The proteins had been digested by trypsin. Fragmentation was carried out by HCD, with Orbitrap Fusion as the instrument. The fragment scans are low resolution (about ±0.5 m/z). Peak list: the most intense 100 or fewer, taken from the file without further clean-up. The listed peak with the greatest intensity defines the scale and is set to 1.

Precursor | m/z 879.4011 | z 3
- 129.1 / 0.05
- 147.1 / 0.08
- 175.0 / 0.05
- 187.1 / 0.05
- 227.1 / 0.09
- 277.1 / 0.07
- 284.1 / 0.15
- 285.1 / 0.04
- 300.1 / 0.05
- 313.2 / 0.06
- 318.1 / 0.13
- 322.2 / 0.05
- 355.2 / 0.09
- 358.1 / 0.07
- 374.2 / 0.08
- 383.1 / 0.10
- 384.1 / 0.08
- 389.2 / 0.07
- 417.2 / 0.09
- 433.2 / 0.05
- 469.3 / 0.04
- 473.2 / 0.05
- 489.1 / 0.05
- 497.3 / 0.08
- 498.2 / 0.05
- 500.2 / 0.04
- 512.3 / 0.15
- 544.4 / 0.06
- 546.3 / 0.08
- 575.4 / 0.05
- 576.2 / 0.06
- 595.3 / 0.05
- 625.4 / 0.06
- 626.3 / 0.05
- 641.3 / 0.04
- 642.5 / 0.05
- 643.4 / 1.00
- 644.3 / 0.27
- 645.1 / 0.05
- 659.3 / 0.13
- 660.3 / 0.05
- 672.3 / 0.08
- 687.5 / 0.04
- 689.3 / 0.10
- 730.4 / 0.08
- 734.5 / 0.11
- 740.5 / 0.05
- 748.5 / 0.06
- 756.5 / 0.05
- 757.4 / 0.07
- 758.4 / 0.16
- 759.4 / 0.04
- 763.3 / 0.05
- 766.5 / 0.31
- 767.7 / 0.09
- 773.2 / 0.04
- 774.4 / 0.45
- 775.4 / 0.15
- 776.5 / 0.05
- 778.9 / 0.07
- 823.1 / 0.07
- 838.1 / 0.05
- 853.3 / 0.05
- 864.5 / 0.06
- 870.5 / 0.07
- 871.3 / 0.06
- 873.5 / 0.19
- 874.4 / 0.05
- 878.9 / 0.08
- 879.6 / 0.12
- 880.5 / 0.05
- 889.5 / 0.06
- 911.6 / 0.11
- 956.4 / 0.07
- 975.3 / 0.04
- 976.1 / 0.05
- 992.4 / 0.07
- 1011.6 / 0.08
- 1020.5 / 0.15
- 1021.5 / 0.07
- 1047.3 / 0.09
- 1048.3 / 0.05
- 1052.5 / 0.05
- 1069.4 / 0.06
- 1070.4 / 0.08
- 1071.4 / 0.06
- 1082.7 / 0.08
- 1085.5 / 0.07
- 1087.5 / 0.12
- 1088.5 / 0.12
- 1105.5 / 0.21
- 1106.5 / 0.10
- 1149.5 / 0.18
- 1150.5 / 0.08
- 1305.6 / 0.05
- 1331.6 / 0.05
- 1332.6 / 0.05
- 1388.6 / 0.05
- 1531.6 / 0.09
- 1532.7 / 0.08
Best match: TTDVTGNC(pam)ELPEGVEM(ox)VMPGDNIK (confidence 85%)
Modifications: propionamide on C8 and oxidation on M16
Chemical formula: C108H178N28O42S3
Share of listed intensity explained: 53%
Backbone bonds with an ion: 15 of 23
Labelled peaks: 129.1 [y1-H2O], 147.1 [y1], 175.0 [a2], 300.1 [b3-H2O], 318.1 [b3], 322.2 [y6^2+], 374.2 [y3], 389.2 [a4], 417.2 [b4], 500.2 [b5-H2O], 546.3 [y5], 643.4 [y6], 644.3 [y6 isotope], 672.3 [b7-NH3], 689.3 [b7], 766.5 [y14^2+], 774.4 [y7], 775.4 [y7 isotope], 823.1 [y15^2+], 873.5 [y8], 874.4 [y8 isotope], 992.4 [b9], 1020.5 [y9], 1021.5 [y9 isotope], 1087.5 [b10-H2O], 1088.5 [b10-NH3], 1105.5 [b10], 1106.5 [b10 isotope], 1149.5 [y10], 1150.5 [y10 isotope], 1305.6 [y12], 1331.6 [b12], 1332.6 [b12 isotope], 1388.6 [b13], 1531.6 [y14], 1532.7 [y14 isotope]